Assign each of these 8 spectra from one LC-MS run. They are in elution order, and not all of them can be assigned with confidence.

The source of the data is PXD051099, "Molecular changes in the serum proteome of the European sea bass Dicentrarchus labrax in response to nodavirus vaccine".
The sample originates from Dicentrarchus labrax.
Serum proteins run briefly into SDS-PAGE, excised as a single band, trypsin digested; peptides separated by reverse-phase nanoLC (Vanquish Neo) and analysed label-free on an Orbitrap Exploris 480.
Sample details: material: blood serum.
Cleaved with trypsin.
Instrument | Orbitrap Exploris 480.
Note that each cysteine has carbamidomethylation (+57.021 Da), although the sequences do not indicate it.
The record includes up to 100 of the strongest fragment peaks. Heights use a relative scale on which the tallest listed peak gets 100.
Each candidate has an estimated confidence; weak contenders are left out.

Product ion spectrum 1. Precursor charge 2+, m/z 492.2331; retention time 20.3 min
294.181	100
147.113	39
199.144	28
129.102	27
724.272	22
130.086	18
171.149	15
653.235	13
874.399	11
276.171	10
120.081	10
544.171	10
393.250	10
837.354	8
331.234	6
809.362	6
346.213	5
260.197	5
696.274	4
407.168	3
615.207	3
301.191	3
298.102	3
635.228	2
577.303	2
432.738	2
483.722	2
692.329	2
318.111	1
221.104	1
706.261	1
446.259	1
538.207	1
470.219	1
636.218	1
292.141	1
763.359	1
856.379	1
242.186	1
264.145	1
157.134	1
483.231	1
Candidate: HT(-h2o)ADMDALK (prob. 0.85) / anything else (prob. 0.15)
What each peak is: 147.113 y1 | 129.102 y1-18 | 724.272 b7 | 130.086 y1-17 | 653.235 b6 | 837.354 b8 | 331.234 y3 | 809.362 a8 | 260.197 y2 | 696.274 a7 | 407.168 b4 | 635.228 b6-18 | 577.303 y5 | 483.722 precursor-17^2+ | 692.329 y6 | 318.111 internal ADM | 221.104 b2 | 706.261 b7-18 | 446.259 y4 | 538.207 b5 | 292.141 b3 | 763.359 y7 | 242.186 y2-18 | 264.145 a3 | 483.231 precursor-18^2+

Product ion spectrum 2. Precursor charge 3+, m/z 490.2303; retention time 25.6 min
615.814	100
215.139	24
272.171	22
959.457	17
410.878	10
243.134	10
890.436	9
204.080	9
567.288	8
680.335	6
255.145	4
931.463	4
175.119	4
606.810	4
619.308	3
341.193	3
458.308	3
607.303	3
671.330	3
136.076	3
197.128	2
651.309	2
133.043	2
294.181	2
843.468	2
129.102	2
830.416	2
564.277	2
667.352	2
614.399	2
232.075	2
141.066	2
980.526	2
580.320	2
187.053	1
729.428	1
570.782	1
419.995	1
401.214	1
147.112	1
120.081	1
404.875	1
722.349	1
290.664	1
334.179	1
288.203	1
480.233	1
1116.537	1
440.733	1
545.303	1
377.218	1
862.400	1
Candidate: CAPCHNN(deam)GVAVLR (prob. 0.85) / anything else (prob. 0.15)
What each peak is: 204.080 a2 | 175.119 y1 | 619.308 y11^2+ | 458.308 y4 | 133.043 a1 | 843.468 y8 | 614.399 y6 | 232.075 b2 | 980.526 y9 | 729.428 y7 | 570.782 y10^2+ | 288.203 y2

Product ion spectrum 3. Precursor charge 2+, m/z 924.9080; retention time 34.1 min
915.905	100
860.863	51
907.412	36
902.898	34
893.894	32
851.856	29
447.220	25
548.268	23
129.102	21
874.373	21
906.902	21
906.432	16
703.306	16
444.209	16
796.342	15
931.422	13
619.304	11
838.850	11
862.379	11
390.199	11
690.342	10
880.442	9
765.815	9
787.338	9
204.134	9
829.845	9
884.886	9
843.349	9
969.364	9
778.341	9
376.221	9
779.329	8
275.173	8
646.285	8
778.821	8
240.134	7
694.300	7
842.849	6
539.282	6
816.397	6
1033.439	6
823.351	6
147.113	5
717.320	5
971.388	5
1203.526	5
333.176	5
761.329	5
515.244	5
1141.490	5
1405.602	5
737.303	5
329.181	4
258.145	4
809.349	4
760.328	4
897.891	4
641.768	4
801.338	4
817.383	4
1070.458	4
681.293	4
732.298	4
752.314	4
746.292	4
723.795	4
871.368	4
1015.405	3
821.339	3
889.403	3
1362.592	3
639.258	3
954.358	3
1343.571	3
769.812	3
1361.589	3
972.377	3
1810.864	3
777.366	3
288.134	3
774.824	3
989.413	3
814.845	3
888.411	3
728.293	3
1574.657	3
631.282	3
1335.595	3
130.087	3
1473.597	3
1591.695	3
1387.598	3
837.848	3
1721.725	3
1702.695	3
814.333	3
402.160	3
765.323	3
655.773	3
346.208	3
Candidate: KEADAMAVDGGQVYTAGK plus a calcium ion in place of two protons (+37.947 Da), site not determined (prob. 0.90)
What each peak is: 915.905 precursor-18^2+ | 860.863 y17^2+ | 851.856 b17^2+ | 129.102 y1-18 | 703.306 y14^2+ | 444.209 b4 | 796.342 y16^2+ | 880.442 y9 | 787.338 y16-18^2+ | 204.134 y2 | 843.349 b17-17^2+ | 969.364 b9 | 376.221 y4 | 779.329 b15-17^2+ | 275.173 y3 | 646.285 b6 | 778.821 b15-18^2+ | 240.134 b2-18 | 694.300 y14-18^2+ | 842.849 b17-18^2+ | 539.282 y5 | 816.397 b8 | 1033.439 y10 | 823.351 b16^2+ | 147.113 y1 | 717.320 b7 | 1203.526 y12 | 515.244 b5 | 1405.602 y14 | 737.303 b14^2+ | 329.181 b3 | 258.145 b2 | 752.314 y15-17^2+ | 1015.405 y10-18 | 814.845 b16-17^2+ | 728.293 b14-18^2+ | 1574.657 b15 | 130.087 y1-17 | 1473.597 b14 | 1591.695 y16 | 1387.598 y14-18 | 1702.695 b17 | 814.333 b16-18^2+ | 655.773 b13^2+

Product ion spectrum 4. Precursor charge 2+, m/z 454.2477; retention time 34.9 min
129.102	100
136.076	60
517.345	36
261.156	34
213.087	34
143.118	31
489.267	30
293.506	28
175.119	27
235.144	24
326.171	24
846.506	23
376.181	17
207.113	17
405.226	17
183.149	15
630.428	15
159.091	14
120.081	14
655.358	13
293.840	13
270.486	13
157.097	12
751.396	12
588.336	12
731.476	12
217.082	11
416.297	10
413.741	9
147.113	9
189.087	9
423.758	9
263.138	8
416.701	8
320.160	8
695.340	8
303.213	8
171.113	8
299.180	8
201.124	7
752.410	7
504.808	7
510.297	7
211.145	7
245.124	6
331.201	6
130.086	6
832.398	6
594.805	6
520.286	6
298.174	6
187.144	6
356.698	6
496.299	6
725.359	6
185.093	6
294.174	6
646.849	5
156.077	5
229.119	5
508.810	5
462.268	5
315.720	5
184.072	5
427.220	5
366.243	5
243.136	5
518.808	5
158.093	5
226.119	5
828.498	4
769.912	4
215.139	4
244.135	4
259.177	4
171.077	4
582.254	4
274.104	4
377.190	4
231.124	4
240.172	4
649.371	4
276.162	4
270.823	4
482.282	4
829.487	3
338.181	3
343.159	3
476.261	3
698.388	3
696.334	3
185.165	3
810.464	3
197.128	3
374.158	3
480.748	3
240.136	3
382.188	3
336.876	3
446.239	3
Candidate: GVYVLN(deam)NK (prob. 0.98)
What each peak is: 129.102 a2 | 136.076 Imm-Y | 261.156 y2 | 489.267 y4 | 376.181 y3 | 157.097 b2 | 751.396 y6 | 588.336 y5 | 147.113 y1 | 320.160 b3 | 130.086 y1-17 | 343.159 internal LN(deam)N

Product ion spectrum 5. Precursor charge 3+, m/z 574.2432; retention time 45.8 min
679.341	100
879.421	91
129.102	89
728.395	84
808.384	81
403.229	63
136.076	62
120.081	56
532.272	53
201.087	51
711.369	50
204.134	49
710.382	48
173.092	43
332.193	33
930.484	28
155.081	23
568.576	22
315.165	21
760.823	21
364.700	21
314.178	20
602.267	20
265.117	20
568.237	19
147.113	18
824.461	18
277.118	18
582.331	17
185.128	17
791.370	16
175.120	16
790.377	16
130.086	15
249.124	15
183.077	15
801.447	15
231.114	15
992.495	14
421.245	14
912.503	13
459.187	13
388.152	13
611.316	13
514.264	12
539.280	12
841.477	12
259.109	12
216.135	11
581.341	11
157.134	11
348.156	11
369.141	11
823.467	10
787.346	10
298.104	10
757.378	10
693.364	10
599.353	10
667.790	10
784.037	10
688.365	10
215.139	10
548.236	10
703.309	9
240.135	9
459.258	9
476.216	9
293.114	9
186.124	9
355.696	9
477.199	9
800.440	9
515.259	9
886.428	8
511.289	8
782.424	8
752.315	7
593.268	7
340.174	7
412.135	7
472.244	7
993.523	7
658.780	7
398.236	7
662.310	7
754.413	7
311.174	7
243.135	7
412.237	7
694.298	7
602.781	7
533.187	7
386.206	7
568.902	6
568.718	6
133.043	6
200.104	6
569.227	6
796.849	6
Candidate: EADAMAVDGGQVYTAGK + a calcium ion in place of two protons (+37.947 Da) (site open) (prob. 0.40) / anything else (prob. 0.60)
What each peak is: 129.102 y1-18 | 136.076 Imm-Y | 201.087 b2 | 204.134 y2 | 173.092 a2 | 568.576 precursor-18^3+ 13C | 760.823 y15^2+ | 602.267 y12^2+ | 568.237 precursor-18^3+ | 147.113 y1 | 130.086 y1-17 | 183.077 b2-18 | 539.280 y5 | 369.141 b4-18 | 298.104 b3-18 | 667.790 y13^2+ | 703.309 y14^2+ | 186.124 y2-18 | 752.315 y15-17^2+ | 593.268 y12-18^2+ | 658.780 y13-18^2+ | 694.298 y14-18^2+

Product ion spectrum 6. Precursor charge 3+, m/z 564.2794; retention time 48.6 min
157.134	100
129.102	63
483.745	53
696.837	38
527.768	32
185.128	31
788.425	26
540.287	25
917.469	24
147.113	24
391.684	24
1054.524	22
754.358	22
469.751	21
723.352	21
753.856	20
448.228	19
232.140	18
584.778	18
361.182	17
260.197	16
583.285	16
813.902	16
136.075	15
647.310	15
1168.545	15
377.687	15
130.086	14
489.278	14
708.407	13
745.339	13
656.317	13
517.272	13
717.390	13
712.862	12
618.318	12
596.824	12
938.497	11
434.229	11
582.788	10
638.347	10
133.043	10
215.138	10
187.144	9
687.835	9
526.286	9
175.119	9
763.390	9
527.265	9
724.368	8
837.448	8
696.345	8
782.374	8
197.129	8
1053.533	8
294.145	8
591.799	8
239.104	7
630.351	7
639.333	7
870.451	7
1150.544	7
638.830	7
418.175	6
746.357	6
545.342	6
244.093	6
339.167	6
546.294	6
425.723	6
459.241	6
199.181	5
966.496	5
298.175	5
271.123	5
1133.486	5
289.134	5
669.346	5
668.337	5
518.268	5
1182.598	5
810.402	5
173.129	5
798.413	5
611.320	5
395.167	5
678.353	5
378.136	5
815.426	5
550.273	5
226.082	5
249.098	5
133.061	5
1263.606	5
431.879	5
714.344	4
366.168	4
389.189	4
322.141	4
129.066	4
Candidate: unknown

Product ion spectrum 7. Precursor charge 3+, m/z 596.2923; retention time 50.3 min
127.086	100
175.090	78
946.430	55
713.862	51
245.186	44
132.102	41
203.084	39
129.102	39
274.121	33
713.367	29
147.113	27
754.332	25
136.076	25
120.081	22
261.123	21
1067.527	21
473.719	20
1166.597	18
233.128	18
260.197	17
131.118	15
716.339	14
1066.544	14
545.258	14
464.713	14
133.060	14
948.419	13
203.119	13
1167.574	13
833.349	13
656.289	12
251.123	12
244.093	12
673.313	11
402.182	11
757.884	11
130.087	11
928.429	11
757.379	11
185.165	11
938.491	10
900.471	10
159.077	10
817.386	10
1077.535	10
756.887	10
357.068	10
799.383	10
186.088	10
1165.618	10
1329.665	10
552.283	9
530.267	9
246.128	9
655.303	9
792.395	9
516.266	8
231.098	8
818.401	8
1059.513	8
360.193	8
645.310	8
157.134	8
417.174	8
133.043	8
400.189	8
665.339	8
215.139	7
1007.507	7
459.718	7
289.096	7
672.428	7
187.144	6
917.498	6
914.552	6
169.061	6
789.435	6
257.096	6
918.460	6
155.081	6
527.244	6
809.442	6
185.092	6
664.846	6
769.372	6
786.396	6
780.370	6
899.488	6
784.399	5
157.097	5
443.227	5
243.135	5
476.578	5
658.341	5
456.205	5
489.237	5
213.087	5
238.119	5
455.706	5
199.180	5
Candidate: AMASPYVEEYKEQ(deam)LK (prob. 0.95)
What each peak is: 175.090 a2 | 713.862 y11^2+ | 203.084 b2 | 129.102 y1-18 | 274.121 b3 | 147.113 y1 | 136.076 Imm-Y | 1067.527 y8 | 1166.597 y9 | 260.197 y2 | 757.884 y12^2+ 13C | 130.087 y1-17 | 757.379 y12^2+ | 938.491 y7 | 1329.665 y10 | 246.128 a3 | 360.193 internal PYV | 665.339 y10^2+ | 809.442 y6 | 489.237 internal PYVE

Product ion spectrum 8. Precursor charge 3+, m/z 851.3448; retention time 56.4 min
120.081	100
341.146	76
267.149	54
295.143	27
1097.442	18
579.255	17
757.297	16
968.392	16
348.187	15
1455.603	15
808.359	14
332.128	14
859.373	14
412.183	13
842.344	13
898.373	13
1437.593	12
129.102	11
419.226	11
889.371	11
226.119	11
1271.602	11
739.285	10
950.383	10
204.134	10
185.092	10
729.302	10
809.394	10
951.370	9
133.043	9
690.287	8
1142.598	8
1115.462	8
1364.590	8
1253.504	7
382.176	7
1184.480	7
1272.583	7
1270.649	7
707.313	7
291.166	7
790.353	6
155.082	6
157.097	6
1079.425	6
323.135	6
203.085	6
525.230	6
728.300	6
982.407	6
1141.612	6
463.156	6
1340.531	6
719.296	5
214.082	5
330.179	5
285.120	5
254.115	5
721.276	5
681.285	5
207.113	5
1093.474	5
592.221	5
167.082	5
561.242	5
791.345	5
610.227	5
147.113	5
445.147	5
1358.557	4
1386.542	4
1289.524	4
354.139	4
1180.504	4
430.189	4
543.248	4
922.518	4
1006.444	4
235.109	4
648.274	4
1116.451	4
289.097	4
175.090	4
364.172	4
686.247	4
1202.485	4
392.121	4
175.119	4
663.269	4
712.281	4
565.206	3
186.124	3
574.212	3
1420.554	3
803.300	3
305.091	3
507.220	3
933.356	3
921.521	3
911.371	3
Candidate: FFSSGCAPGADPS(-h2o)SSFCTQCAGSGK (prob. 0.60) / FFSSGCAPGADPSSS(-h2o)FCTQCAGSGK (prob. 0.20) / FFSSGCAPGADPSS(-h2o)SFCTQCAGSGK (prob. 0.10)
What each peak is under the best match: 120.081 Imm-F | 341.146 internal PGAD | 267.149 a2 | 295.143 b2 | 1097.442 b11 | 579.255 y6 | 757.297 b7 | 968.392 y9 | 348.187 y4 | 1455.603 y14 | 808.359 y8 | 898.373 y18^2+ | 129.102 y1-18 | 419.226 y5 | 889.371 y18-18^2+ | 226.119 internal APG | 739.285 b7-18 | 950.383 y9-18 | 204.134 y2 | 729.302 a7 | 951.370 y9-17 | 133.043 Imm-C(cam) | 690.287 y7-17 | 1115.462 y10 | 382.176 b3 | 1184.480 y11-18 | 707.313 y7 | 291.166 y3 | 790.353 y8-18 | 155.082 internal PG | 1079.425 b11-18 | 728.300 y14^2+ | 982.407 b10 | 1340.531 y13-18 | 719.296 y14-18^2+ | 330.179 y4-18 | 254.115 internal PS(-h2o)S | 207.113 internal FS-28 | 167.082 internal PS(-h2o) | 561.242 y6-18 | 147.113 y1 | 1358.557 y13 | 1289.524 y12 | 235.109 internal FS | 289.097 internal QC | 1202.485 y11 | 392.121 internal SSGC | 186.124 y2-18 | 305.091 internal SGC | 507.220 internal PGADPS(-h2o) | 911.371 b9